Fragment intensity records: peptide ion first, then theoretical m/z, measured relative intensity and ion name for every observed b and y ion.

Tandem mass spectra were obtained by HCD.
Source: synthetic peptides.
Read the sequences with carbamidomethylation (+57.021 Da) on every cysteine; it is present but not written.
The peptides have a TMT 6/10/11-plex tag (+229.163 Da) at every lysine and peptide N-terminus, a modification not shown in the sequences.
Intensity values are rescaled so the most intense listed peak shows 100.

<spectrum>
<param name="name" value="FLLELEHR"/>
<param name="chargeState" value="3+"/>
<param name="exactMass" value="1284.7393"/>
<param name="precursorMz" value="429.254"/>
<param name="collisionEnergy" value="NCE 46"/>
<peak_list>
  <ion mz="156.593" rel_int="4" assignment="y2++"/>
  <ion mz="175.119" rel_int="39" assignment="y1"/>
  <ion mz="312.178" rel_int="26" assignment="y2"/>
  <ion mz="377.239" rel_int="100" assignment="b1"/>
  <ion mz="441.220" rel_int="8" assignment="y3"/>
  <ion mz="490.323" rel_int="44" assignment="b2"/>
  <ion mz="554.305" rel_int="5" assignment="y4"/>
  <ion mz="603.407" rel_int="7" assignment="b3"/>
  <ion mz="683.347" rel_int="3" assignment="y5"/>
  <ion mz="732.449" rel_int="2" assignment="b4"/>
</peak_list>
</spectrum>

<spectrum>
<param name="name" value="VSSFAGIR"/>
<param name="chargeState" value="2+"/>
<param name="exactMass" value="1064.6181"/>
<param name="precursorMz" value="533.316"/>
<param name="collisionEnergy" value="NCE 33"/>
<peak_list>
  <ion mz="175.119" rel_int="100" assignment="y1"/>
  <ion mz="288.203" rel_int="2" assignment="y2"/>
  <ion mz="325.685" rel_int="2" assignment="y6++"/>
  <ion mz="329.239" rel_int="38" assignment="b1"/>
  <ion mz="345.224" rel_int="4" assignment="y3"/>
  <ion mz="416.262" rel_int="8" assignment="y4"/>
  <ion mz="503.303" rel_int="10" assignment="b3"/>
  <ion mz="563.330" rel_int="3" assignment="y5"/>
  <ion mz="650.371" rel_int="17" assignment="b4"/>
  <ion mz="721.408" rel_int="13" assignment="b5"/>
  <ion mz="737.394" rel_int="25" assignment="y7"/>
  <ion mz="778.430" rel_int="40" assignment="b6"/>
  <ion mz="891.514" rel_int="14" assignment="b7"/>
</peak_list>
</spectrum>

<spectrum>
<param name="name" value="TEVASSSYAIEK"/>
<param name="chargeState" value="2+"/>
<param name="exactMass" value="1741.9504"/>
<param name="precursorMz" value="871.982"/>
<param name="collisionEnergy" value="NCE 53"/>
<peak_list>
  <ion mz="331.218" rel_int="53" assignment="b1"/>
  <ion mz="376.276" rel_int="17" assignment="y1"/>
  <ion mz="460.260" rel_int="100" assignment="b2"/>
  <ion mz="505.318" rel_int="6" assignment="y2"/>
  <ion mz="559.329" rel_int="31" assignment="b3"/>
  <ion mz="618.402" rel_int="2" assignment="y3"/>
  <ion mz="630.366" rel_int="15" assignment="b4"/>
  <ion mz="717.398" rel_int="7" assignment="b5"/>
  <ion mz="804.430" rel_int="3" assignment="b6"/>
  <ion mz="891.462" rel_int="2" assignment="b7"/>
</peak_list>
</spectrum>

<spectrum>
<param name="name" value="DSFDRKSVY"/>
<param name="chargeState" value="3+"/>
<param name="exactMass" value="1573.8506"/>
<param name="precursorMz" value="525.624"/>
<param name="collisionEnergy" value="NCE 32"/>
<peak_list>
  <ion mz="182.081" rel_int="17" assignment="y1"/>
  <ion mz="345.197" rel_int="29" assignment="b1"/>
  <ion mz="425.716" rel_int="8" assignment="b5++"/>
  <ion mz="432.229" rel_int="25" assignment="b2"/>
  <ion mz="441.274" rel_int="71" assignment="y5++"/>
  <ion mz="579.298" rel_int="21" assignment="b3"/>
  <ion mz="615.838" rel_int="100" assignment="y8++"/>
  <ion mz="694.325" rel_int="54" assignment="b4"/>
  <ion mz="725.440" rel_int="12" assignment="y4"/>
</peak_list>
</spectrum>

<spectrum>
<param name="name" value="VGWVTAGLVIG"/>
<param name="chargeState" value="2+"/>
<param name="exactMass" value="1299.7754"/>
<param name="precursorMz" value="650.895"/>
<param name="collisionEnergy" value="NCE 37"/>
<peak_list>
  <ion mz="189.123" rel_int="11" assignment="y2"/>
  <ion mz="572.339" rel_int="10" assignment="b3"/>
  <ion mz="671.408" rel_int="20" assignment="b4"/>
  <ion mz="772.456" rel_int="12" assignment="b5"/>
  <ion mz="843.493" rel_int="11" assignment="b6"/>
  <ion mz="900.514" rel_int="100" assignment="b7"/>
  <ion mz="1013.598" rel_int="49" assignment="b8"/>
  <ion mz="1112.667" rel_int="11" assignment="b9"/>
</peak_list>
</spectrum>

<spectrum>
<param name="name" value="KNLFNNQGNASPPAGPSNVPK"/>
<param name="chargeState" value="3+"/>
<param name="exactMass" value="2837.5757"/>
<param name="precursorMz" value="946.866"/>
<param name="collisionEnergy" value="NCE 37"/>
<peak_list>
  <ion mz="351.239" rel_int="2" assignment="b2++"/>
  <ion mz="376.276" rel_int="9" assignment="y1"/>
  <ion mz="407.781" rel_int="4" assignment="b3++"/>
  <ion mz="435.766" rel_int="1" assignment="y6++"/>
  <ion mz="464.277" rel_int="1" assignment="y7++"/>
  <ion mz="473.328" rel_int="100" assignment="y2"/>
  <ion mz="481.315" rel_int="4" assignment="b4++"/>
  <ion mz="538.337" rel_int="9" assignment="b5++"/>
  <ion mz="548.322" rel_int="10" assignment="y9++"/>
  <ion mz="572.397" rel_int="9" assignment="y3"/>
  <ion mz="587.428" rel_int="7" assignment="b1"/>
  <ion mz="595.358" rel_int="12" assignment="b6++"/>
  <ion mz="596.848" rel_int="58" assignment="y10++"/>
  <ion mz="659.388" rel_int="13" assignment="b7++"/>
  <ion mz="686.440" rel_int="5" assignment="y4"/>
  <ion mz="687.898" rel_int="14" assignment="b8++"/>
  <ion mz="701.471" rel_int="8" assignment="b2"/>
  <ion mz="744.920" rel_int="34" assignment="b9++"/>
  <ion mz="773.472" rel_int="3" assignment="y5"/>
  <ion mz="780.438" rel_int="16" assignment="b10++"/>
  <ion mz="814.555" rel_int="6" assignment="b3"/>
  <ion mz="823.954" rel_int="10" assignment="b11++"/>
  <ion mz="870.525" rel_int="10" assignment="y6"/>
  <ion mz="927.546" rel_int="11" assignment="y7"/>
  <ion mz="961.624" rel_int="6" assignment="b4"/>
  <ion mz="998.583" rel_int="5" assignment="y8"/>
  <ion mz="1075.666" rel_int="6" assignment="b5"/>
  <ion mz="1095.636" rel_int="10" assignment="y9"/>
  <ion mz="1189.709" rel_int="5" assignment="b6"/>
  <ion mz="1192.689" rel_int="14" assignment="y10"/>
  <ion mz="1279.721" rel_int="1" assignment="y11"/>
  <ion mz="1317.768" rel_int="3" assignment="b7"/>
  <ion mz="1374.789" rel_int="2" assignment="b8"/>
  <ion mz="1488.832" rel_int="5" assignment="b9"/>
  <ion mz="1559.870" rel_int="3" assignment="b10"/>
  <ion mz="1646.901" rel_int="3" assignment="b11"/>
</peak_list>
</spectrum>

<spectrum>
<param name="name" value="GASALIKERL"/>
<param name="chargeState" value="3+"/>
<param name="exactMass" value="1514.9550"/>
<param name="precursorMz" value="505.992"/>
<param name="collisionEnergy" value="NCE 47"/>
<peak_list>
  <ion mz="132.102" rel_int="2" assignment="y1"/>
  <ion mz="287.192" rel_int="15" assignment="b1"/>
  <ion mz="288.203" rel_int="22" assignment="y2"/>
  <ion mz="358.229" rel_int="23" assignment="b2"/>
  <ion mz="387.755" rel_int="3" assignment="y4++"/>
  <ion mz="445.261" rel_int="59" assignment="b3"/>
  <ion mz="516.298" rel_int="100" assignment="b4"/>
  <ion mz="536.358" rel_int="5" assignment="y7++"/>
  <ion mz="550.366" rel_int="10" assignment="b7++"/>
  <ion mz="579.874" rel_int="2" assignment="y8++"/>
  <ion mz="615.393" rel_int="8" assignment="y9++"/>
  <ion mz="629.382" rel_int="59" assignment="b5"/>
  <ion mz="742.466" rel_int="13" assignment="b6"/>
  <ion mz="774.503" rel_int="7" assignment="y4"/>
  <ion mz="887.588" rel_int="7" assignment="y5"/>
  <ion mz="1000.672" rel_int="3" assignment="y6"/>
  <ion mz="1158.741" rel_int="1" assignment="y8"/>
</peak_list>
</spectrum>

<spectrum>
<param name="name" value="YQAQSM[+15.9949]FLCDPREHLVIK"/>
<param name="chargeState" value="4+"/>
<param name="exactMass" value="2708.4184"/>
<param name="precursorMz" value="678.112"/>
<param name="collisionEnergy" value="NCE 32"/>
<peak_list>
  <ion mz="376.276" rel_int="16" assignment="y1"/>
  <ion mz="393.234" rel_int="2" assignment="b1"/>
  <ion mz="407.594" rel_int="7" assignment="y8+++"/>
  <ion mz="489.360" rel_int="25" assignment="y2"/>
  <ion mz="499.280" rel_int="2" assignment="y10+++"/>
  <ion mz="521.292" rel_int="12" assignment="b2"/>
  <ion mz="536.975" rel_int="2" assignment="y11+++"/>
  <ion mz="585.997" rel_int="3" assignment="y12+++"/>
  <ion mz="588.428" rel_int="17" assignment="y3"/>
  <ion mz="592.329" rel_int="14" assignment="b3"/>
  <ion mz="610.887" rel_int="100" assignment="y8++"/>
  <ion mz="635.009" rel_int="1" assignment="y13+++"/>
  <ion mz="664.020" rel_int="3" assignment="y14+++"/>
  <ion mz="668.401" rel_int="4" assignment="y9++"/>
  <ion mz="670.312" rel_int="7" assignment="b14+++"/>
  <ion mz="701.512" rel_int="3" assignment="y4"/>
  <ion mz="708.006" rel_int="3" assignment="b15+++"/>
  <ion mz="720.388" rel_int="20" assignment="b4"/>
  <ion mz="741.029" rel_int="2" assignment="b16+++"/>
  <ion mz="748.416" rel_int="31" assignment="y10++"/>
  <ion mz="804.958" rel_int="23" assignment="y11++"/>
  <ion mz="807.420" rel_int="10" assignment="b5"/>
  <ion mz="878.492" rel_int="25" assignment="y12++"/>
  <ion mz="936.435" rel_int="4" assignment="b13++"/>
  <ion mz="952.010" rel_int="4" assignment="y13++"/>
  <ion mz="954.455" rel_int="11" assignment="b6"/>
  <ion mz="995.526" rel_int="5" assignment="y14++"/>
  <ion mz="1004.964" rel_int="8" assignment="b14++"/>
  <ion mz="1101.524" rel_int="7" assignment="b7"/>
  <ion mz="1489.665" rel_int="2" assignment="b10"/>
</peak_list>
</spectrum>

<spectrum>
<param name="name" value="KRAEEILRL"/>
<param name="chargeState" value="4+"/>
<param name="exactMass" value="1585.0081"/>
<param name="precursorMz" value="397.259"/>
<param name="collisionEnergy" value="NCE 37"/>
<peak_list>
  <ion mz="132.102" rel_int="7" assignment="y1"/>
  <ion mz="248.515" rel_int="16" assignment="b2+++"/>
  <ion mz="257.689" rel_int="1" assignment="y4++"/>
  <ion mz="288.203" rel_int="62" assignment="y2"/>
  <ion mz="294.218" rel_int="14" assignment="b1++"/>
  <ion mz="315.208" rel_int="23" assignment="b4+++"/>
  <ion mz="358.222" rel_int="78" assignment="b5+++"/>
  <ion mz="372.268" rel_int="2" assignment="b2++"/>
  <ion mz="395.917" rel_int="21" assignment="b6+++"/>
  <ion mz="401.287" rel_int="100" assignment="y3"/>
  <ion mz="407.787" rel_int="4" assignment="b3++"/>
  <ion mz="422.250" rel_int="3" assignment="y7++"/>
  <ion mz="433.611" rel_int="23" assignment="b7+++"/>
  <ion mz="472.308" rel_int="9" assignment="b4++"/>
  <ion mz="500.301" rel_int="4" assignment="y8++"/>
  <ion mz="514.371" rel_int="21" assignment="y4"/>
  <ion mz="536.829" rel_int="49" assignment="b5++"/>
  <ion mz="593.371" rel_int="20" assignment="b6++"/>
  <ion mz="643.414" rel_int="20" assignment="y5"/>
  <ion mz="649.913" rel_int="3" assignment="b7++"/>
  <ion mz="772.456" rel_int="6" assignment="y6"/>
  <ion mz="843.493" rel_int="5" assignment="y7"/>
</peak_list>
</spectrum>

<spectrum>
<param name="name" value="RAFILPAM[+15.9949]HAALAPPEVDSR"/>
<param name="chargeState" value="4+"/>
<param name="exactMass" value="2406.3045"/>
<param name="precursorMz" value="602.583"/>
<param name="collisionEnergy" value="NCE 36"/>
<peak_list>
  <ion mz="175.119" rel_int="5" assignment="y1"/>
  <ion mz="262.151" rel_int="55" assignment="y2"/>
  <ion mz="351.674" rel_int="12" assignment="y6++"/>
  <ion mz="359.234" rel_int="2" assignment="b4++"/>
  <ion mz="377.178" rel_int="2" assignment="y3"/>
  <ion mz="400.201" rel_int="39" assignment="y7++"/>
  <ion mz="415.776" rel_int="16" assignment="b5++"/>
  <ion mz="428.248" rel_int="79" assignment="b9+++"/>
  <ion mz="451.927" rel_int="78" assignment="b10+++"/>
  <ion mz="464.303" rel_int="7" assignment="b6++"/>
  <ion mz="475.606" rel_int="69" assignment="b11+++"/>
  <ion mz="499.821" rel_int="57" assignment="b7++"/>
  <ion mz="513.301" rel_int="7" assignment="b12+++"/>
  <ion mz="536.980" rel_int="3" assignment="b13+++"/>
  <ion mz="573.339" rel_int="100" assignment="b8++"/>
  <ion mz="605.289" rel_int="8" assignment="y5"/>
  <ion mz="641.868" rel_int="19" assignment="b9++"/>
  <ion mz="677.387" rel_int="18" assignment="b10++"/>
  <ion mz="702.342" rel_int="50" assignment="y6"/>
  <ion mz="712.905" rel_int="24" assignment="b11++"/>
  <ion mz="717.461" rel_int="3" assignment="b4"/>
  <ion mz="769.447" rel_int="11" assignment="b12++"/>
  <ion mz="799.394" rel_int="99" assignment="y7"/>
  <ion mz="804.966" rel_int="6" assignment="b13++"/>
  <ion mz="830.545" rel_int="10" assignment="b5"/>
  <ion mz="870.432" rel_int="32" assignment="y8"/>
  <ion mz="983.516" rel_int="22" assignment="y9"/>
  <ion mz="998.635" rel_int="5" assignment="b7"/>
  <ion mz="1054.553" rel_int="38" assignment="y10"/>
  <ion mz="1125.590" rel_int="7" assignment="y11"/>
  <ion mz="1145.670" rel_int="5" assignment="b8"/>
</peak_list>
</spectrum>